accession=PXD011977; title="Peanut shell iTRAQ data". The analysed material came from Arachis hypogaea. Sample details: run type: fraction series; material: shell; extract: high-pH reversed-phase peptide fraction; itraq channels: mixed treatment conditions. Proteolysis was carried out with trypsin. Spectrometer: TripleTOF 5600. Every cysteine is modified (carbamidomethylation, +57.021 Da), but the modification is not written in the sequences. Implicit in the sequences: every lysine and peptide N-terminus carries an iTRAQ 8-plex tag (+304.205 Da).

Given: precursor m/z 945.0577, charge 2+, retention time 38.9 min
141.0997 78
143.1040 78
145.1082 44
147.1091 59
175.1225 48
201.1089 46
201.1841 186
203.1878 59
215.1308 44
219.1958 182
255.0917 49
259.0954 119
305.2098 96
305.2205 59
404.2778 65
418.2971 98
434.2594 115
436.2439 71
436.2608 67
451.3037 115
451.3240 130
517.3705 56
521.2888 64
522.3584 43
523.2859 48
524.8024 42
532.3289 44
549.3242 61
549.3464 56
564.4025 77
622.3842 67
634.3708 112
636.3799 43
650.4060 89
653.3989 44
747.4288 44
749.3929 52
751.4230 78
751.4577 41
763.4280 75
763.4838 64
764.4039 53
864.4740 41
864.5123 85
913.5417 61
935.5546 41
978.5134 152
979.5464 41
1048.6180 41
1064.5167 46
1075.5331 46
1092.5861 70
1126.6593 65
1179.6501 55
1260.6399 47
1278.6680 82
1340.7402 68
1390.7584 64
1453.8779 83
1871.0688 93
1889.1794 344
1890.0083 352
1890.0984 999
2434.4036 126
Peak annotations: 451.3240: y1 +K; 564.4025: y2 +I; 1126.6593: y7; 1453.8779: y10 +LTI; 436.2608: b1 +M; 549.3464: b2 +L; 763.4838: b4 +TI
Plausible peptides: {"MLTITEANFIK": "highly likely"}
Modifications: only the fixed ones
Elemental formula: C72[13C]14H145N19[15N]2O23S
Mass error: +2.9 ppm
Matched intensity: 9%
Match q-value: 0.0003
Observed mass: 1888.101 Da
Residues whose order the peaks leave open: T3-I4, T5-F9